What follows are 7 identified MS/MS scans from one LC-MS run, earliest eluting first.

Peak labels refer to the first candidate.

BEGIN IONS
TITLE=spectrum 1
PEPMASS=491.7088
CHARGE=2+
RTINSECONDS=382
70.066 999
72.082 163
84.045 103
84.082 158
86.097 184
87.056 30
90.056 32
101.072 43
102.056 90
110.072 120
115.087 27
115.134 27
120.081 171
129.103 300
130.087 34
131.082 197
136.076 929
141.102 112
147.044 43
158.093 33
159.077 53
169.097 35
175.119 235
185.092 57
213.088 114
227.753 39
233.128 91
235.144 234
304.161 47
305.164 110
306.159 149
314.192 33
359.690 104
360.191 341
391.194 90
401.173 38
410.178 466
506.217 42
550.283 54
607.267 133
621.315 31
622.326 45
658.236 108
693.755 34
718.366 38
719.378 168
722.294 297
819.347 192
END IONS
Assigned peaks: y1 at 175.12 | y2 at 304.16 | y3 at 391.19 | y4 at 506.22 | y5 at 607.27 | y6 at 722.29 | y7 at 819.35 | y7^2+ at 410.18 | y1-17 at 158.09 | y7-18^2+ at 401.17 | a2 at 233.13 | internal-PD-28 at 185.09 | internal-PD at 213.09 | P immonium at 70.07 | E-18 immonium at 84.05 | E immonium at 102.06 | Y immonium at 136.08
Interpretation: YPDTDSER (prob. 99%)
PTMs: none

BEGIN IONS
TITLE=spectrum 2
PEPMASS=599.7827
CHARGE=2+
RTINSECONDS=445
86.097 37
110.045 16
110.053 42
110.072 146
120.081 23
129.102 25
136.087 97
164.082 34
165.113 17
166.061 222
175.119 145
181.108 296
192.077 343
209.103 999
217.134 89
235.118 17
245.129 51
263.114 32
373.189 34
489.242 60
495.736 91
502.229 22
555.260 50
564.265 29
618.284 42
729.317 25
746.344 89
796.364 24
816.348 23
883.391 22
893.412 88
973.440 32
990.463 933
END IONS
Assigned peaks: y1 at 175.12 | y4 at 489.24 | y5 at 618.28 | y6 at 746.34 | y7 at 893.41 | y8 at 990.46 | y8^2+ at 495.74 | y9^2+ at 564.27 | b2 at 209.10 | y6-17 at 729.32 | y8-17 at 973.44 | y9-18^2+ at 555.26 | a2 at 181.11 | internal-PF-28 at 217.13 | internal-HP at 235.12 | internal-PF at 245.13 | internal-PFQ at 373.19 | internal-PFQE at 502.23 | H immonium at 110.07 | F immonium at 120.08
Interpretation: AHPFQEAQDR (prob. 99%)
PTMs: none

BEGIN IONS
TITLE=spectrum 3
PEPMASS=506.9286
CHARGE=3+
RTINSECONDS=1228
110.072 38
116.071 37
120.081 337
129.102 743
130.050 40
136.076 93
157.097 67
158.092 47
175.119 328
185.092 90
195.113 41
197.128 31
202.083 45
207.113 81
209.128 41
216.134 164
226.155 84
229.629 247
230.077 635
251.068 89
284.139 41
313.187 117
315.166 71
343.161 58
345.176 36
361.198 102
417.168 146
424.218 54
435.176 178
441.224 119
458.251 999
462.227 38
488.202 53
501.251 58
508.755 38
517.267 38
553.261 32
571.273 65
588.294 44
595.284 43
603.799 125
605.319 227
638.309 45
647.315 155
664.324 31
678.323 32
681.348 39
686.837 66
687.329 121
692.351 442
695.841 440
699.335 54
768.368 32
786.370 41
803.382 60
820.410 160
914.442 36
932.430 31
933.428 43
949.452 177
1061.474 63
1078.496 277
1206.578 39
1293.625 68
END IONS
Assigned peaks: y1 at 175.12 | y2 at 361.20 | y3 at 458.25 | y3^2+ at 229.63 | y4 at 605.32 | y5 at 692.35 | y6 at 820.41 | y7 at 949.45 | y8 at 1078.50 | y9^2+ at 603.80 | y10 at 1293.63 | y10^2+ at 647.32 | y11^2+ at 695.84 | b2 at 226.16 | b3 at 313.19 | b3^2+ at 157.10 | y1-17 at 158.09 | y3-17 at 441.22 | y4-17 at 588.29 | y6-17 at 803.38 | y7-17 at 932.43 | y8-17 at 1061.47 | y9-17^2+ at 595.28 | y10-18^2+ at 638.31 | y11-18^2+ at 686.84 | y11-17^2+ at 687.33 | b2-17 at 209.13 | b11-17^2+ at 664.32 | parent-17^3+ at 501.25 | internal-PS at 185.09 | internal-SK at 216.13 | internal-PW at 284.14 | internal-SKE at 345.18 | internal-PSKEE at 571.27 | internal-PSKEEQ at 699.34 | F immonium at 120.08
Interpretation: KPSKEEQSFPWR (prob. 99%)
PTMs: none

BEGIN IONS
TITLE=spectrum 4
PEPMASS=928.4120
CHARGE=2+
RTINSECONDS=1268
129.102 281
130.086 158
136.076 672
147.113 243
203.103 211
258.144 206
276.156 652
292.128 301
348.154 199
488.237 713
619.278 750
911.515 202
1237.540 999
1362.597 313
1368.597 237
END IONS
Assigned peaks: y1 at 147.11 | y2 at 276.16 | y4 at 488.24 | y5 at 619.28 | y11 at 1362.60 | b2 at 203.10 | b10 at 1237.54 | b11 at 1368.60 | y1-18 at 129.10 | y1-17 at 130.09 | y2-18 at 258.14 | b3-18 at 348.15 | internal-YQ at 292.13 | Y immonium at 136.08
Interpretation: TTYQPDRYPDMPDEK (prob. 90%)
PTMs: none

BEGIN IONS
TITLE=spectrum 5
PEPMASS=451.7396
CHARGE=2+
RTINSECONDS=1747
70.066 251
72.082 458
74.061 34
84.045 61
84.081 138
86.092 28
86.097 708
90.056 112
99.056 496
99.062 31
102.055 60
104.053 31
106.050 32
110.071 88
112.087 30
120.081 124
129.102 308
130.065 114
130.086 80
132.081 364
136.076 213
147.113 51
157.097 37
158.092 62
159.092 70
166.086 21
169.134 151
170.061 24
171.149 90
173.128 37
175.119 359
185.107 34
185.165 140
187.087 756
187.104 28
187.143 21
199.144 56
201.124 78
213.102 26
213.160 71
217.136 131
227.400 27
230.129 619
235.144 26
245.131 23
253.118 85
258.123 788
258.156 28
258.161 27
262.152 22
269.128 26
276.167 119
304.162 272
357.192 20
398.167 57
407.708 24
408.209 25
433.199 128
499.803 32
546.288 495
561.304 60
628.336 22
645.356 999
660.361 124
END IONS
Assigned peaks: y1 at 175.12 | y2 at 304.16 | y4 at 546.29 | y5 at 645.36 | b2 at 258.12 | b3 at 357.19 | y1-17 at 158.09 | y5-17 at 628.34 | y6-17^2+ at 407.71 | a2 at 230.13 | internal-VI-28 at 185.17 | internal-VI at 213.16 | V immonium at 72.08 | E-18 immonium at 84.05 | L/I immonium at 86.10 | E immonium at 102.06 | R-17 immonium at 112.09 | W immonium at 159.09 | y6-17^2+ M+1 at 408.21
Interpretation: AWVIEER (prob. 98%)
PTMs: none

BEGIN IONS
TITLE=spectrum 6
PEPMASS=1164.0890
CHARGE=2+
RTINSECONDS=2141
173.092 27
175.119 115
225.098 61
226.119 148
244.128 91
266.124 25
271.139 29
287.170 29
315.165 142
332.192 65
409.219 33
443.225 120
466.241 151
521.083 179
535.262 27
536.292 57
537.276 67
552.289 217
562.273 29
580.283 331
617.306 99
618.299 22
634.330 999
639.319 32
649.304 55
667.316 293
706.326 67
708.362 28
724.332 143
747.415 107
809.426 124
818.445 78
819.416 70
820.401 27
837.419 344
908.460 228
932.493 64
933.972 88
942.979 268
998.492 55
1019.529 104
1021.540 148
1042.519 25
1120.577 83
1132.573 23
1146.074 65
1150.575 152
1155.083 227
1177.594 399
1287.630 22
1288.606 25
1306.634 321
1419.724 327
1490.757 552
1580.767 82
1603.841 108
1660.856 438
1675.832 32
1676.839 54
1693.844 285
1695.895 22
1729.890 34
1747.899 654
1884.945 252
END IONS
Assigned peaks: y1 at 175.12 | y3 at 409.22 | y4 at 466.24 | y5 at 537.28 | y6 at 634.33 | y7 at 747.42 | y8 at 818.45 | y9 at 932.49 | y10 at 1019.53 | y11 at 1120.58 | y12 at 1177.59 | y13 at 1306.63 | y14 at 1419.72 | y15 at 1490.76 | y16 at 1603.84 | y17 at 1660.86 | y18 at 1747.90 | y19 at 1884.95 | y19^2+ at 942.98 | y21^2+ at 1042.52 | b2 at 173.09 | b3 at 244.13 | b4 at 315.17 | b5 at 443.23 | b6 at 580.28 | b7 at 667.32 | b8 at 724.33 | b9 at 837.42 | b10 at 908.46 | b11 at 1021.54 | b12 at 1150.58 | b17 at 1580.77 | b18 at 1693.84 | y6-17 at 617.31 | y18-18 at 1729.89 | y19-18^2+ at 933.97 | y20-17^2+ at 998.49 | b3-18 at 226.12 | b6-18 at 562.27 | b7-18 at 649.30 | b8-18 at 706.33 | b9-18 at 819.42 | b9-17 at 820.40 | b12-18 at 1132.57 | b18-18 at 1675.83 | b18-17 at 1676.84 | a4 at 287.17 | a6 at 552.29 | a7 at 639.32 | a9 at 809.43 | parent-18^2+ at 1155.08 | internal-HS at 225.10 | internal-QH at 266.12 | internal-AAQ at 271.14
Interpretation: ATAAQHSGIALEGTSNALPAGSFR (prob. 99%)
PTMs: none

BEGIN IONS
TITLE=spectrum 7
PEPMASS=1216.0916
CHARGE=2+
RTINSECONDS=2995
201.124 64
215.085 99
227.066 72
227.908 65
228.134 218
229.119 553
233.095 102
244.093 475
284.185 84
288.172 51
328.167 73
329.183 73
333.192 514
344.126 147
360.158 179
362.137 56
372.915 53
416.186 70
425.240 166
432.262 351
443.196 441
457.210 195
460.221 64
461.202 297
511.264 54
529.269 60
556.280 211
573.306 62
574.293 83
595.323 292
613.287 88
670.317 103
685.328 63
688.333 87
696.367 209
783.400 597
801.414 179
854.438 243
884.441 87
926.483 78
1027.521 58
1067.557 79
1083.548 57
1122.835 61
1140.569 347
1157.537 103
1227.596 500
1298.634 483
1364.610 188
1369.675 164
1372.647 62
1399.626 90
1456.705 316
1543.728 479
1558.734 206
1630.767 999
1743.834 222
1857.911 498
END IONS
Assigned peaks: y2 at 333.19 | y3 at 432.26 | y4 at 595.32 | y5 at 696.37 | y6 at 783.40 | y7 at 854.44 | y10 at 1083.55 | y11 at 1140.57 | y12 at 1227.60 | y13 at 1298.63 | y14 at 1369.68 | y15 at 1456.71 | y16 at 1543.73 | y17 at 1630.77 | y18 at 1743.83 | y19 at 1857.91 | b2 at 229.12 | b3 at 360.16 | b4 at 461.20 | b5 at 574.29 | b6 at 688.33 | b7 at 801.41 | y21-18^2+ at 1027.52 | y23-18^2+ at 1157.54 | b4-18 at 443.20 | b5-18 at 556.28 | b6-18 at 670.32 | a2 at 201.12 | internal-MT-18 at 215.09 | internal-IN at 228.13 | internal-MT at 233.10 | internal-TIN at 329.18 | internal-EMT-18 at 344.13 | internal-EMT at 362.14 | internal-MTIN at 460.22
Interpretation: VEMTINLSSSAASGGTAASTYVWK (prob. 99%)
PTMs: none

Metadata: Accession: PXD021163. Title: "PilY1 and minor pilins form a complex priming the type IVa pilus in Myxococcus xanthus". The origin of the sample is Myxococcus xanthus DK 1622. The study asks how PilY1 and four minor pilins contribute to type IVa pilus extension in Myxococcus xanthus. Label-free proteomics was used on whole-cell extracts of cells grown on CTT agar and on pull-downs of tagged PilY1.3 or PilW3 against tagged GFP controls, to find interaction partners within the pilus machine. Sample conditions: strain: DK1622 derivative. Digestion enzyme: trypsin. Which instrument? Q Exactive.